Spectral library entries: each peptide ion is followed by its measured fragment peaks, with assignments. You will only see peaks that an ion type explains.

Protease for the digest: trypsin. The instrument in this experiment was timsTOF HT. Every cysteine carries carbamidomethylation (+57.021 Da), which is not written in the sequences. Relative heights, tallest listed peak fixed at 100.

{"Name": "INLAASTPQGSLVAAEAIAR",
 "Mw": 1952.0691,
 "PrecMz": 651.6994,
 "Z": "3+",
 "ms2": {"228.13": [4, "b2"], "341.22": [7, "b3"], "394.24": [2, "b4-H2O"], "412.25": [9, "b4"], "430.27": [14, "y4"], "483.25": [4, "internal PQGSL"], "483.29": [5, "b5"], "552.32": [2, "b6-H2O"], "553.29": [3, "b6-NH3"], "559.32": [17, "y5"], "570.32": [3, "b6"], "630.36": [44, "y6"], "632.86": [2, "y13-H2O²⁺"], "653.36": [7, "b7-H2O"], "654.34": [3, "b7-NH3"], "671.37": [9, "b7"], "701.39": [100, "y7"], "800.46": [53, "y8"], "896.48": [2, "b9"], "913.54": [7, "y9"], "953.49": [1, "b10"], "1000.59": [4, "y10"], "1022.52": [9, "b11-H2O"], "1040.53": [4, "b11"], "1057.60": [10, "y11"], "1135.62": [12, "b12-H2O"], "1185.66": [2, "y12"], "1265.68": [4, "y13-NH3"], "1282.71": [32, "y13"], "1365.74": [5, "y14-H2O"], "1383.77": [8, "y14"]}}
Posterior probability: 99%

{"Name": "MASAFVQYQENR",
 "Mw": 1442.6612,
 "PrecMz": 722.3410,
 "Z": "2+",
 "ms2": {"361.15": [12, "b4"], "546.26": [13, "y4"], "709.33": [45, "y5"], "820.36": [11, "y6-NH3"], "837.38": [79, "y6"], "919.42": [7, "y7-NH3"], "936.46": [36, "y7"], "1083.52": [73, "y8"], "1154.55": [27, "y9"], "1241.59": [24, "y10"], "1443.67": [100, "precursor"]}}
Posterior probability: 99%

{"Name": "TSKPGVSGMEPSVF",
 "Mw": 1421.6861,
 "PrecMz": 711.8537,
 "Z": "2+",
 "ms2": {"284.16": [6, "internal PSV"], "317.18": [12, "b3"], "405.14": [5, "internal SGME"], "449.24": [55, "y4"], "552.31": [6, "b6-H2O"], "570.33": [26, "b6"], "578.28": [4, "y5"], "579.78": [24, "b12²⁺"], "620.31": [32, "b13-H2O²⁺"], "657.36": [8, "b7"], "714.38": [6, "b8"], "835.37": [3, "y8-H2O"], "845.42": [27, "b9"], "853.39": [8, "y8"], "956.46": [7, "b10-H2O"], "974.46": [97, "b10"], "1071.52": [16, "b11"], "1106.52": [17, "y11"], "1140.54": [64, "b12-H2O"], "1158.55": [20, "b12"], "1229.62": [74, "a13"], "1240.61": [38, "b13-NH3"], "1257.61": [37, "b13"], "1422.70": [100, "precursor"]}}
Posterior probability: 99%

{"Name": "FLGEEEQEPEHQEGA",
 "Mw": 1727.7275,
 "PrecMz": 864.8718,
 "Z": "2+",
 "ms2": {"395.17": [2, "internal EHQ"], "447.23": [2, "b4"], "576.26": [2, "b5"], "727.33": [2, "b12²⁺"], "767.33": [8, "y7"], "833.38": [3, "b7"], "896.37": [4, "y8"], "962.41": [4, "b8"], "1024.44": [3, "y9"], "1468.58": [6, "y13"], "1582.67": [9, "b13"], "1728.74": [100, "precursor"]}}
Posterior probability: 99%